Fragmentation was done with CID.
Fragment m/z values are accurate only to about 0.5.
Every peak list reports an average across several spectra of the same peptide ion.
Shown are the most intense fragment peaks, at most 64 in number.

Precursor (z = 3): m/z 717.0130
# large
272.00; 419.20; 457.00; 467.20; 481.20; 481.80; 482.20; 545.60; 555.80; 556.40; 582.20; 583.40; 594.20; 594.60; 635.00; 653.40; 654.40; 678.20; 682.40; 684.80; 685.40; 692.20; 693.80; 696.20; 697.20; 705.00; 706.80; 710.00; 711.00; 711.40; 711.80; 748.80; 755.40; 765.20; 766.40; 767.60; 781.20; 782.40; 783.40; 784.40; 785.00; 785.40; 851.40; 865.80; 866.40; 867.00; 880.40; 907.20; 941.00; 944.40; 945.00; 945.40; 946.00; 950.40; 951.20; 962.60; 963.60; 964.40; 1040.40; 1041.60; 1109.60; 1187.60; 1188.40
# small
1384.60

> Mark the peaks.
272.00 → y2+
419.20 → y3+
582.20 → y4+
653.40 → y5+
766.40 → y6+
962.60 → y8+
481.80 → y8++
1109.60 → y9+
555.80 → y9++
684.80 → y11++
944.40 → y16++
682.40 → b6+
781.20 → b7+
880.40 → b8+
1040.40 → b9+
1187.60 → b10+
594.20 → b10++
692.20 → b12++
748.80 → b13++
784.40 → b14++
865.80 → b15++
654.40 → y5+ iso1
767.60 → y6+ iso1
963.60 → y8+ iso1
1041.60 → b9+ iso1

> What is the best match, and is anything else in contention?
NFSM[+15.9949]ADVVC[+57.0215]FPVIAYFPR
Match confidence: very high, 99%